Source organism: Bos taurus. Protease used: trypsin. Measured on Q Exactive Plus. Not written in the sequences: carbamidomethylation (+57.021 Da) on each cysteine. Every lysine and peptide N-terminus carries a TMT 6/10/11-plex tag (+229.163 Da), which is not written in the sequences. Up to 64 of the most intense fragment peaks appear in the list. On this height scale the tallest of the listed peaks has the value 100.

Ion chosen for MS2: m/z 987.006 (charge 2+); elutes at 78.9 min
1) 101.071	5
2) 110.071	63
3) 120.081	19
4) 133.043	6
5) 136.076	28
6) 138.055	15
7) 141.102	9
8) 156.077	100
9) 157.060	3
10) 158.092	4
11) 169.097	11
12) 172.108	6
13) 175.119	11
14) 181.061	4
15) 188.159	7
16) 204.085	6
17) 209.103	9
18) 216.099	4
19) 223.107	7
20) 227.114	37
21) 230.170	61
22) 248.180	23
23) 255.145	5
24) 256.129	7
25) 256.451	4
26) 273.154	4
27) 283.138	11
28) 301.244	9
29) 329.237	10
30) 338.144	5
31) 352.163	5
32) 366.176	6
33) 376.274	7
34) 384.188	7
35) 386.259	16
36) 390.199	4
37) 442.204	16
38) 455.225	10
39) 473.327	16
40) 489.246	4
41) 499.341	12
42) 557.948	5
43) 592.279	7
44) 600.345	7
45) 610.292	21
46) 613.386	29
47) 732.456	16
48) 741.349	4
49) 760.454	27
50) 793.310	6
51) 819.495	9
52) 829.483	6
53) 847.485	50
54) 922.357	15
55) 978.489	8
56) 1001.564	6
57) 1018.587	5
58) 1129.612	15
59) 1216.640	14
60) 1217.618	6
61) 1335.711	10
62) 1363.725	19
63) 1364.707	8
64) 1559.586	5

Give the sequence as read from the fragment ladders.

In neutral form, the 2+ precursor at m/z 987.006 has a mass of 1971.997 Da.

In the y series, reading runs from the C-terminus and begins at water plus a proton (19.018):
y1 156.077: +137.059 = H
y2 227.114: +71.037 = A
y4 442.204: +215.090 = maybe N + T, or Q + S; order not shown
y6 610.292: +168.088 = maybe A + P; order not shown
Beyond the last y ion, up to the whole peptide (MH+): 1362.71 = a gap of unknown composition

b ions, from the N-terminus, starting at a proton (1.007):
b1 329.237: +328.230 = V with the terminal +229.16
b2 386.259: +57.022 = G
b3 499.341: +113.082 = L/I
b4 613.386: +114.045 = N
b5 760.454: +147.068 = F
b6 847.485: +87.031 = S
b8 1001.564: +154.079 = maybe G + P; order not shown
b9 1129.612: +128.048 = Q
b10 1216.640: +87.028 = S
b11 1363.725: +147.085 = F

These steps get as far as VGLNFS[gap 154.079]QSF[gap 168.088][gap 215.090]AH, leaving the gaps open. Any L could be I.

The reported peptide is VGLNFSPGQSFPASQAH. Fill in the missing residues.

Gap 154.079 -> PG (154.074)
Gap 168.088 -> PA (168.090)
Gap 215.090 -> SQ (215.091)
Calculated mass 1972.001 Da; observed 1971.997 Da.

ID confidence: very strong, 99%
Explained peaks: 156.077 -> y1; 110.071 -> imm H; 230.170 -> whole tag; 847.485 -> b6; 227.114 -> y2; 613.386 -> b4; 760.454 -> b5; 610.292 -> y6; 1363.725 -> b11; 120.081 -> imm F; 732.456 -> a5; 386.259 -> b2; 442.204 -> y4; 1129.612 -> b9; 1216.640 -> b10; 499.341 -> b3; 283.138 -> internal PGQ; 169.097 -> internal PA; 329.237 -> b1; 455.225 -> internal PASQA; 819.495 -> a6; 301.244 -> a1; 209.103 -> y2-18; 141.102 -> internal PA-28; 978.489 -> precursor-17(2+); 256.129 -> internal PAS; 384.188 -> internal PASQ; 592.279 -> y6-18; 1001.564 -> b8; 829.483 -> b6-18; 101.071 -> imm Q; 338.144 -> y3-17; 216.099 -> internal QS